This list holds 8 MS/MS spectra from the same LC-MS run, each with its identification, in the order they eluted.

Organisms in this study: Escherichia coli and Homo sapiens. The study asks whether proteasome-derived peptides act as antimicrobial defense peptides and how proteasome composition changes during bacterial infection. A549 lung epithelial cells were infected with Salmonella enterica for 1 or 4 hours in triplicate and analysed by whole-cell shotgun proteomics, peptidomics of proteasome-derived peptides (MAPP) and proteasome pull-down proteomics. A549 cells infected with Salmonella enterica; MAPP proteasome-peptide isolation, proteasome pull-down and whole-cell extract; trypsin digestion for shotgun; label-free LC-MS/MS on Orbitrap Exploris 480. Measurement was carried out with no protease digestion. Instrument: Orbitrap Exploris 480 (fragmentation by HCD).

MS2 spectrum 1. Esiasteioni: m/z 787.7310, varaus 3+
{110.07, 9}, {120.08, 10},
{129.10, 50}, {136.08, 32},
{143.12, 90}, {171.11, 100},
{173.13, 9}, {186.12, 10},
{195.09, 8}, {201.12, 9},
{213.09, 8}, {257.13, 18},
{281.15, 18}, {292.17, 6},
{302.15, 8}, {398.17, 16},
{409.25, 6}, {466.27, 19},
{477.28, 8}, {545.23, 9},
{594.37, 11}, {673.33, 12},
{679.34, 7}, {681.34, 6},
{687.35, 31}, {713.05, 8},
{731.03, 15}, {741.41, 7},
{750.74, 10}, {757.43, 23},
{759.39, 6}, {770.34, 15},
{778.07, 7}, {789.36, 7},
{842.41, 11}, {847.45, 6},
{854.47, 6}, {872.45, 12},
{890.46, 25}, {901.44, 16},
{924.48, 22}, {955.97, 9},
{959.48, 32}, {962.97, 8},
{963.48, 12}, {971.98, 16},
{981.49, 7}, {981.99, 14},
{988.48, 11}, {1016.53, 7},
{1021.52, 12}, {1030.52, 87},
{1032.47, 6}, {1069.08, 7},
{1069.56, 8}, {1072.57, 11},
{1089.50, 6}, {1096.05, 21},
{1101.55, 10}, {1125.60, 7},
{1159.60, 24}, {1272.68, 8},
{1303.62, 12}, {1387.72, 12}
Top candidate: AVMPDGQFKDISLSDYKGKYV
Certainty: near certain, 99%
Other contenders: n/a
Modifications: none
Formula: C107H165N25O33S
Monoisotopic mass: 2360.1722 Da
Neutral mass: 2360.171 Da
Peak labels:
y2: 281.15
y3: 409.25
y4: 466.27
y5: 594.37
y6: 757.43
y7: 872.45
y8: 959.48
y9: 1072.57
y10: 1159.60
y11: 1272.68
y12: 1387.72
y16++: 924.48
y17++: 981.99
y18++: 1030.52
y18+++: 687.35
y19++: 1096.05
y19+++: 731.03
b2: 171.11
b3: 302.15
b10: 1089.50
y18-H2O++: 1021.52
a2: 143.12
internal-IS-CO: 173.13
internal-KG: 186.12
internal-IS: 201.12
internal-PD: 213.09
internal-YK: 292.17
internal-PDGQ: 398.17
internal-YKGK: 477.28
internal-PDGQF: 545.23
internal-PDGQFK: 673.33
imm. F: 120.08
imm. Y: 136.08

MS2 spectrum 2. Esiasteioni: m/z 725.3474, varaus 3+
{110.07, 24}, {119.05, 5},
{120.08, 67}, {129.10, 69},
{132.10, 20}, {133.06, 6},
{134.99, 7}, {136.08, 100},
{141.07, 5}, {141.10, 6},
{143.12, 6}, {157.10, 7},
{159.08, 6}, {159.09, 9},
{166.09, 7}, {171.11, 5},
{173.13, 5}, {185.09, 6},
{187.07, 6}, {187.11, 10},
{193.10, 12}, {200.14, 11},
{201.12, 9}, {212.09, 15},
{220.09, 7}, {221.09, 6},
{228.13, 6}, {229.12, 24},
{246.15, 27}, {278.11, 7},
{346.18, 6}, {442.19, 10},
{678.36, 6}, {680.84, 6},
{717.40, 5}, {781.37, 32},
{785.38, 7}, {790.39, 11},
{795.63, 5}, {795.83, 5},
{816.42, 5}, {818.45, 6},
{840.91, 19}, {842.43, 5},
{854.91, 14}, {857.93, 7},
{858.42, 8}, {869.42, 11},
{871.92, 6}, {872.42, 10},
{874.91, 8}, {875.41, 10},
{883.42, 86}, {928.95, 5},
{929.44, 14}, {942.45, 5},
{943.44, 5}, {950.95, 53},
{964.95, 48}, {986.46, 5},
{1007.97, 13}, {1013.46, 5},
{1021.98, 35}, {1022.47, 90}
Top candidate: ADIAREEASNFRSNFGYNI
Certainty: near certain, 99%
Other contenders: n/a
Modifications: none
Formula: C94H140N28O32
Monoisotopic mass: 2173.0188 Da
Neutral mass: 2173.020 Da
Peak labels:
y1: 132.10
y2: 246.15
b2: 187.07
b7: 785.38
b9: 943.44
b12++: 680.84
b14++: 781.37
b15++: 854.91
b16++: 883.42
b17++: 964.95
b18++: 1021.98
y2-H2O: 228.13
y2-NH3: 229.12
y16-NH3++: 929.44
b16-NH3++: 874.91
b18-NH3++: 1013.46
a2: 159.08
internal-GY-CO: 193.10
internal-GY: 221.09
internal-YN: 278.11
imm. F: 120.08
imm. Y: 136.08
b16-NH3++ 13C: 875.41

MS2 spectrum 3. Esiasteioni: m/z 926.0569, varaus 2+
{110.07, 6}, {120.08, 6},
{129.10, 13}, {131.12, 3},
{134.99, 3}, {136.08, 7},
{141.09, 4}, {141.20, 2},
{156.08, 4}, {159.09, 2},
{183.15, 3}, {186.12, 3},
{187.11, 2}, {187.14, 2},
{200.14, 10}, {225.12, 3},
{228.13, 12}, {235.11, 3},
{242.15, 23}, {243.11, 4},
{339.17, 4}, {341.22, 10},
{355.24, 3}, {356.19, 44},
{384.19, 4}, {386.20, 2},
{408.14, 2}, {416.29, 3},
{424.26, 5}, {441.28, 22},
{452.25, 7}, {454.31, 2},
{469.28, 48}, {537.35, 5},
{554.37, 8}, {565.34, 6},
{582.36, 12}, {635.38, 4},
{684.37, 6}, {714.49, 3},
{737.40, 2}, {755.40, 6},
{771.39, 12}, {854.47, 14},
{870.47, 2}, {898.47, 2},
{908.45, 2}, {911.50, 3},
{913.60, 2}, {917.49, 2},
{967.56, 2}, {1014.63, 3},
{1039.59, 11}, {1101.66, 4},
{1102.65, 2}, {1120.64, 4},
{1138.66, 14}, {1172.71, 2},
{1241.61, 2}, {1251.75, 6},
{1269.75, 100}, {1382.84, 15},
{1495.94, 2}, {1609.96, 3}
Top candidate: LQNIIPASTGAAKAVGKVI
Certainty: near certain, 99%
Other contenders: n/a
Modifications: none
Formula: C83H147N23O24
Monoisotopic mass: 1850.0989 Da
Neutral mass: 1850.099 Da
Peak labels:
y4: 416.29
y7: 714.49
y11: 1014.63
y12: 1101.66
y13: 1172.71
y14: 1269.75
y14++: 635.38
y15: 1382.84
y16: 1495.94
y17: 1609.96
b2: 242.15
b3: 356.19
b4: 469.28
b5: 582.36
y14-H2O: 1251.75
b2-NH3: 225.12
b3-NH3: 339.17
b4-NH3: 452.25
b5-NH3: 565.34
a4: 441.28
a5: 554.37
internal-GK: 186.12
internal-AK: 200.14
internal-NI: 228.13
internal-QN: 243.11
internal-NII: 341.22

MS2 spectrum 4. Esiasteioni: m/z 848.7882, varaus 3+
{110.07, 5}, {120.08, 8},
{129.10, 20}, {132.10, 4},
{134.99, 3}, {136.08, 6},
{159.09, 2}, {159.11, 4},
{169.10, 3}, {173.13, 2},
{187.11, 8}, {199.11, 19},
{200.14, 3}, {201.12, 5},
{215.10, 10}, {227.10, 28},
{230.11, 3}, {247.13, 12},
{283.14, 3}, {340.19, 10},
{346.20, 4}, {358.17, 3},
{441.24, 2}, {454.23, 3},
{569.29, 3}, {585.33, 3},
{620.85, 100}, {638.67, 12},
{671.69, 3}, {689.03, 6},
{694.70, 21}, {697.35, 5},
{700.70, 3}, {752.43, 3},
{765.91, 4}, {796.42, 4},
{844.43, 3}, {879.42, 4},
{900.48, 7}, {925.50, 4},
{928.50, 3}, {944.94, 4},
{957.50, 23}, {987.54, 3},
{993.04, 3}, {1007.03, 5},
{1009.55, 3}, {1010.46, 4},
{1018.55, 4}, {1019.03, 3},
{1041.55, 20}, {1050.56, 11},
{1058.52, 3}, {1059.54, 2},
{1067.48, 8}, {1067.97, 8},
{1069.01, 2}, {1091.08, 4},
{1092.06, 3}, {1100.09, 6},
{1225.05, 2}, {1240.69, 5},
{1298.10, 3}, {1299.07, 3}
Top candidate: PELNGKLTGM[Oxidation]AFRVPTANVSVVDL
Certainty: near certain, 99%
Other contenders: n/a
Modifications: oxidation on M10
Formula: C112H186N30O35S
Monoisotopic mass: 2543.3418 Da
Neutral mass: 2543.343 Da
Peak labels:
y1: 132.10
y2: 247.13
y3: 346.20
b2: 227.10
b3: 340.19
b4: 454.23
b7: 752.43
b14++: 765.91
b17++: 900.48
b18++: 957.50
b19++: 1007.03
b20++: 1050.56
b21++: 1100.09
b20-H2O++: 1041.55
b21-H2O++: 1091.08
a2: 199.11
imm. F: 120.08

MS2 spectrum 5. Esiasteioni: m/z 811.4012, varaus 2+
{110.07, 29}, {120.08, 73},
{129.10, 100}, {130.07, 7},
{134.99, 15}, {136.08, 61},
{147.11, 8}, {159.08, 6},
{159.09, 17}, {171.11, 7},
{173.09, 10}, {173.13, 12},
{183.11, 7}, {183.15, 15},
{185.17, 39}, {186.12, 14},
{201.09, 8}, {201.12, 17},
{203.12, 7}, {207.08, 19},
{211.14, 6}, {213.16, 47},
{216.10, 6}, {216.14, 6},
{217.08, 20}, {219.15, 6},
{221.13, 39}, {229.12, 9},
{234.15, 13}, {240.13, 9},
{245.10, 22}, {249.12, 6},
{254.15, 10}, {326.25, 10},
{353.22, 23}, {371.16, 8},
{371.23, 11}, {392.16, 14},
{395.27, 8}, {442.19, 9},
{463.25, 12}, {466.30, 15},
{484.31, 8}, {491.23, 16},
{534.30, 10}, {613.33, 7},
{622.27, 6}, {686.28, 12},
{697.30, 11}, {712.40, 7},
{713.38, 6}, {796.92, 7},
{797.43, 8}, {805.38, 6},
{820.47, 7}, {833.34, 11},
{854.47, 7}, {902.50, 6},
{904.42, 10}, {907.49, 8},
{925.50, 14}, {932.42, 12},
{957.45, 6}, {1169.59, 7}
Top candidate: VIISAPSADAPM[Oxidation]FVMG
Certainty: very likely, 90%
Other contenders: n/a
Modifications: oxidation on M12
Formula: C72H116N16O22S2
Monoisotopic mass: 1620.7892 Da
Neutral mass: 1620.788 Da
Peak labels:
y2: 207.08
y6: 697.30
b2: 213.16
b3: 326.25
b5: 484.31
b9: 854.47
b10: 925.50
b12: 1169.59
b4-H2O: 395.27
b5-H2O: 466.30
b10-H2O: 907.49
a2: 185.17
internal-PSAD: 371.16
internal-PM[Oxidation]F: 392.16
internal-PSADA: 442.19
internal-PM[Oxidation]FV: 491.23
internal-PM[Oxidation]FVM: 622.27
imm. F: 120.08

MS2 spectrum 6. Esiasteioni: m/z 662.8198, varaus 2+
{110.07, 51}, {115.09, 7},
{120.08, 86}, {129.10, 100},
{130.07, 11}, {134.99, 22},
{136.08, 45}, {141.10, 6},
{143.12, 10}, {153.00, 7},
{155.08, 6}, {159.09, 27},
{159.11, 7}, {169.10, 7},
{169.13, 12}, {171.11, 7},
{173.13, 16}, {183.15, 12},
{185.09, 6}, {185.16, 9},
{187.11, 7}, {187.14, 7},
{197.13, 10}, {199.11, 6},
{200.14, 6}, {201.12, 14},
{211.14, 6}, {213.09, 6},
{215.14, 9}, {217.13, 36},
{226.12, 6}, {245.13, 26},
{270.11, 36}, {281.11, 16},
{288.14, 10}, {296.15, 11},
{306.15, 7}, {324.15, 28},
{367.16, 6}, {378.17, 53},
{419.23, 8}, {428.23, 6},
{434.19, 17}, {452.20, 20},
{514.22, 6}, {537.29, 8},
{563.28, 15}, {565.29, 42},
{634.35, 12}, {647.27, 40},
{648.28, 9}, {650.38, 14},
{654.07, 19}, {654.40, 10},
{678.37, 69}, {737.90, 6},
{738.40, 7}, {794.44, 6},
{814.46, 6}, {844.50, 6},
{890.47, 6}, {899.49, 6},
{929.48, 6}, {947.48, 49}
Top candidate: HWQILPGDPFD
Certainty: near certain, 99%
Other contenders: n/a
Modifications: none
Formula: C63H85N15O17
Monoisotopic mass: 1323.6248 Da
Neutral mass: 1323.625 Da
Peak labels:
y2: 281.11
y3: 378.17
y6: 647.27
b2: 324.15
b3: 452.20
b4: 565.29
b5: 678.37
b8: 947.48
b3-H2O: 434.19
a2: 296.15
a4: 537.29
a5: 650.38
internal-PG: 155.08
internal-LP-CO: 183.15
internal-DP-CO: 185.09
internal-LP: 211.14
internal-DP: 213.09
internal-PF-CO: 217.13
internal-PF: 245.13
internal-PGD: 270.11
internal-PGDP: 367.16
internal-WQI: 428.23
imm. H: 110.07
imm. F: 120.08
imm. W: 159.09

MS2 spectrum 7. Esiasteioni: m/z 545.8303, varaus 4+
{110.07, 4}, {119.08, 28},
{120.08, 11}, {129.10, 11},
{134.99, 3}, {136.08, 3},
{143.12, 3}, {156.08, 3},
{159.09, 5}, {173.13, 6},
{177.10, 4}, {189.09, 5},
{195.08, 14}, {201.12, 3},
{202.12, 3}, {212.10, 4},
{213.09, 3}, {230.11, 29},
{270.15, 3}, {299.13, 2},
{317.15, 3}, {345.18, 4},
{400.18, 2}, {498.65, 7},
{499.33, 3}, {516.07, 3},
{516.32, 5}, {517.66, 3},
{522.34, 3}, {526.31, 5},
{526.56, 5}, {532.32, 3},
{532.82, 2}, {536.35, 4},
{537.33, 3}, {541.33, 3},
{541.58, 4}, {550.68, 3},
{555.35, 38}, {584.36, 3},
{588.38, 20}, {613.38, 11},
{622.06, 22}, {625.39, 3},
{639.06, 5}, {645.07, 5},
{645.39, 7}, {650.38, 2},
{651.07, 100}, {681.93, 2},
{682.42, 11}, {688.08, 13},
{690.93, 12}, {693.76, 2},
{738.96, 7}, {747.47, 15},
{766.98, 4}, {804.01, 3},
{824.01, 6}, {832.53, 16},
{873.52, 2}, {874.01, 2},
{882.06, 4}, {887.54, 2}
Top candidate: TQSTVGIIGLGRIGQAIARRL
Certainty: very likely, 90%
Other contenders: n/a
Modifications: none
Formula: C94H170N32O27
Monoisotopic mass: 2179.2913 Da
Neutral mass: 2179.292 Da
Peak labels:
y13++: 690.93
y14++: 747.47
y14+++: 498.65
y15++: 804.01
y15+++: 536.35
y16++: 832.53
y16+++: 555.35
y17++: 882.06
y17+++: 588.38
y18+++: 622.06
y19+++: 651.07
y20+++: 693.76
b2: 230.11
b3: 317.15
y13-NH3++: 682.42
y14-NH3++: 738.96
y16-NH3++: 824.01
b2-H2O: 212.10
b2-NH3: 213.09
b3-H2O: 299.13
b4-H2O: 400.18
a2: 202.12
prec-H2O++++: 541.33
prec-NH3++++: 541.58
internal-TV-CO: 173.13
internal-ST: 189.09
internal-TV: 201.12
internal-STVG: 345.18

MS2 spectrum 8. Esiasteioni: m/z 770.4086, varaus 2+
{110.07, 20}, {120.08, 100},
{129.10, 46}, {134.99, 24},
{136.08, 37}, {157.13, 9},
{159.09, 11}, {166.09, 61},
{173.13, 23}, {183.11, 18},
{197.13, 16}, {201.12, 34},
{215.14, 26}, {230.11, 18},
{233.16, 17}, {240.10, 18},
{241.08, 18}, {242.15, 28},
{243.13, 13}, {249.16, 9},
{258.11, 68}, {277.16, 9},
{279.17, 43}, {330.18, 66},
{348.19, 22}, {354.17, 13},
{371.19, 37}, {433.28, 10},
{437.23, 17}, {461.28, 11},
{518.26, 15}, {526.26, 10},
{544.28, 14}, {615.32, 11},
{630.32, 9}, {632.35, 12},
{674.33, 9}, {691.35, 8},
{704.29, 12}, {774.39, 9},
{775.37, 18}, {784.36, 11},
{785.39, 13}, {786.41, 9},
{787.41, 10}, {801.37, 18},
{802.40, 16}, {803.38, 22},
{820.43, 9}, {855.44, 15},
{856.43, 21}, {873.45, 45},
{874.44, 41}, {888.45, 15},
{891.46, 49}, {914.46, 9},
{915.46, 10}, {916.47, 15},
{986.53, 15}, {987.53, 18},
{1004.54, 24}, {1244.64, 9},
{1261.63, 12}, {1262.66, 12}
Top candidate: VTFIGNSTAIQELF
Certainty: near certain, 99%
Other contenders: n/a
Modifications: none
Formula: C71H110N16O22
Monoisotopic mass: 1538.7981 Da
Neutral mass: 1538.803 Da
Peak labels:
y1: 166.09
y2: 279.17
b2: 201.12
b3: 348.19
b4: 461.28
b6: 632.35
b8: 820.43
b9: 891.46
b10: 1004.54
b12: 1261.63
y4-H2O: 518.26
b2-H2O: 183.11
b3-H2O: 330.18
b6-NH3: 615.32
b9-H2O: 873.45
b9-NH3: 874.44
b10-H2O: 986.53
a2: 173.13
a4: 433.28
internal-EL-CO: 215.14
internal-QE-CO: 230.11
internal-QE-H2O: 240.10
internal-IQ: 242.15
internal-EL: 243.13
internal-QE: 258.11
internal-IQE: 371.19
imm. F: 120.08
b10-H2O 13C: 987.53